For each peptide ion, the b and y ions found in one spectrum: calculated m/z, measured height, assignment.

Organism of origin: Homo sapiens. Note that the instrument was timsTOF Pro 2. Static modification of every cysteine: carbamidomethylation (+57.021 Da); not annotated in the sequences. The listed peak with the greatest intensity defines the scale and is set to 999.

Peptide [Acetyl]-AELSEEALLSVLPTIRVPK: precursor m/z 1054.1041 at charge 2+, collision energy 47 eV
#1 pic 243.098 intensité 689 [b2]
#2 pic 244.166 intensité 953 [y2]
#3 pic 343.234 intensité 115 [y3]
#4 pic 356.182 intensité 586 [b3]
#5 pic 443.214 intensité 678 [b4]
#6 pic 499.335 intensité 723 [y4]
#7 pic 572.256 intensité 126 [b5]
#8 pic 701.299 intensité 712 [b6]
#9 pic 713.467 intensité 586 [y6]
#10 pic 772.336 intensité 539 [b7]
#11 pic 810.520 intensité 999 [y7]
#12 pic 885.420 intensité 413 [b8]
#13 pic 923.604 intensité 459 [y8]
#14 pic 998.504 intensité 264 [b9]
#15 pic 1022.672 intensité 494 [y9]
#16 pic 1085.536 intensité 253 [b10]
#17 pic 1109.704 intensité 562 [y10]
#18 pic 1222.788 intensité 539 [y11]
#19 pic 1297.689 intensité 425 [b12]
#20 pic 1335.872 intensité 299 [y12]
#21 pic 1406.909 intensité 126 [y13]

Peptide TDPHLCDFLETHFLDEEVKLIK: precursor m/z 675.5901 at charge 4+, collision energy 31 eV
#1 pic 251.192 intensité 681 [y4++]
#2 pic 429.768 intensité 878 [y7++]
#3 pic 487.282 intensité 999 [y8++]
#4 pic 564.278 intensité 348 [b5]
#5 pic 736.411 intensité 787 [y12++]
#6 pic 858.529 intensité 726 [y7]
#7 pic 973.556 intensité 590 [y8]
#8 pic 986.404 intensité 303 [b8]
#9 pic 1099.488 intensité 636 [b9]

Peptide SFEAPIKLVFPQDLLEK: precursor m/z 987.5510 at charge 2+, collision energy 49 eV
#1 pic 276.155 intensité 565 [y2]
#2 pic 364.150 intensité 460 [b3]
#3 pic 389.239 intensité 999 [y3]
#4 pic 435.187 intensité 209 [b4]
#5 pic 502.324 intensité 747 [y4]
#6 pic 532.240 intensité 191 [b5]
#7 pic 617.350 intensité 513 [y5]
#8 pic 842.462 intensité 712 [y7]
#9 pic 886.503 intensité 521 [b8]
#10 pic 985.572 intensité 295 [b9]
#11 pic 989.530 intensité 87 [y8]
#12 pic 1088.599 intensité 87 [y9]
#13 pic 1132.640 intensité 209 [b10]
#14 pic 1201.683 intensité 339 [y10]
#15 pic 1229.693 intensité 87 [b11]
#16 pic 1329.778 intensité 452 [y11]
#17 pic 1442.862 intensité 174 [y12]
#18 pic 1472.778 intensité 113 [b13]
#19 pic 1539.915 intensité 191 [y13]
#20 pic 1585.862 intensité 87 [b14]
#21 pic 1698.947 intensité 182 [b15]

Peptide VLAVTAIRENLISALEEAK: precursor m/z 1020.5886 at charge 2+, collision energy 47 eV
#1 pic 476.235 intensité 937 [y4]
#2 pic 555.350 intensité 702 [b6]
#3 pic 589.319 intensité 999 [y5]
#4 pic 660.356 intensité 874 [y6]
#5 pic 668.434 intensité 390 [b7]
#6 pic 860.472 intensité 156 [y8]
#7 pic 1180.705 intensité 312 [b11]
#8 pic 1293.789 intensité 702 [b12]
#9 pic 1485.827 intensité 765 [y13]
#10 pic 1564.942 intensité 578 [b15]

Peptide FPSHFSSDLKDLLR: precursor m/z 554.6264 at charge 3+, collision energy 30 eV
#1 pic 288.203 intensité 180 [y2]
#2 pic 322.708 intensité 489 [y5++]
#3 pic 332.160 intensité 172 [b3]
#4 pic 379.250 intensité 747 [y6++]
#5 pic 401.287 intensité 819 [y3]
#6 pic 436.764 intensité 359 [y7++]
#7 pic 469.219 intensité 388 [b4]
#8 pic 480.280 intensité 395 [y8++]
#9 pic 516.314 intensité 999 [y4]
#10 pic 523.796 intensité 625 [y9++]
#11 pic 597.330 intensité 338 [y10++]
#12 pic 616.288 intensité 266 [b5]
#13 pic 644.409 intensité 841 [y5]
#14 pic 665.859 intensité 474 [y11++]
#15 pic 709.375 intensité 374 [y12++]
#16 pic 757.493 intensité 496 [y6]
#17 pic 757.902 intensité 151 [y13++]
#18 pic 872.520 intensité 79 [y7]
#19 pic 905.379 intensité 345 [b8]
#20 pic 959.552 intensité 72 [y8]
#21 pic 1046.584 intensité 439 [y9]
#22 pic 1193.652 intensité 388 [y10]

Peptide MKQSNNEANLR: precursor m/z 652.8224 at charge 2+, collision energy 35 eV
#1 pic 288.203 intensité 328 [y2]
#2 pic 388.201 intensité 360 [b3]
#3 pic 402.246 intensité 770 [y3]
#4 pic 473.283 intensité 442 [y4]
#5 pic 475.233 intensité 557 [b4]
#6 pic 602.326 intensité 606 [y5]
#7 pic 830.411 intensité 573 [y7]
#8 pic 917.444 intensité 999 [y8]
#9 pic 1045.502 intensité 540 [y9]
#10 pic 1173.597 intensité 819 [y10]